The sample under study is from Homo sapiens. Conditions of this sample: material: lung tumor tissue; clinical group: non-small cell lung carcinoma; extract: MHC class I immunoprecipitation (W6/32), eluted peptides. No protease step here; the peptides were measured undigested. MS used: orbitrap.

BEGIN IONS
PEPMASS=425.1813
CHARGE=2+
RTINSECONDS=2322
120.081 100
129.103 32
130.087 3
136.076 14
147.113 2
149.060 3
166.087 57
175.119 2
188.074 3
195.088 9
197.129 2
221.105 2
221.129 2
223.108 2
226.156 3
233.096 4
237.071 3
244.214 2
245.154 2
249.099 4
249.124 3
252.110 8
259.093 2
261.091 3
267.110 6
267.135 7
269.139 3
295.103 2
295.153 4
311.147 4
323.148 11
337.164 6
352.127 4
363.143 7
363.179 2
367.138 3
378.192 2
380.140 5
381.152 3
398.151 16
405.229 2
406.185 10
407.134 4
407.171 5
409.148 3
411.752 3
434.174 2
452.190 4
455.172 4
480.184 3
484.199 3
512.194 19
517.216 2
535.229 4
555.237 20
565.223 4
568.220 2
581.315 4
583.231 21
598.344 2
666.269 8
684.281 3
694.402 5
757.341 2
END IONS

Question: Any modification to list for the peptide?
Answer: None to report.

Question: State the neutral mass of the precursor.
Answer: By the relation M = (m/z − 1.00728) × 2, M is 848.348 Da.

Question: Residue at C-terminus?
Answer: Phenylalanine (F)

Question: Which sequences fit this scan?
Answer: MEHGGATF
ID confidence: 0.99
Other candidates: none close

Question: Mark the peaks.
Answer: 166.087 y1 | 267.135 y2 | 261.091 b2 | 398.151 b3 | 455.172 b4 | 512.194 b5 | 583.231 b6 | 684.281 b7 | 249.124 y2-H2O | 380.140 b3-H2O | 565.223 b6-H2O | 666.269 b7-H2O | 233.096 a2 | 484.199 a5 | 555.237 a6 | 195.088 internal HG | 249.099 internal EH-H2O | 252.110 internal HGG | 267.110 internal EH | 323.148 internal HGGA | 381.152 internal EHGG | 120.081 immonium F

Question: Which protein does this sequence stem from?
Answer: Extracellular sulfatase Sulf-1 (SULF1, Q8IWU6), residues 70 to 77.

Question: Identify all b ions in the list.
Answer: b2, b3, b4, b5, b6 and b7.

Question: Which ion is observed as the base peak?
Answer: For m/z 120.081, the assignment is immonium F: the immonium ion of phenylalanine.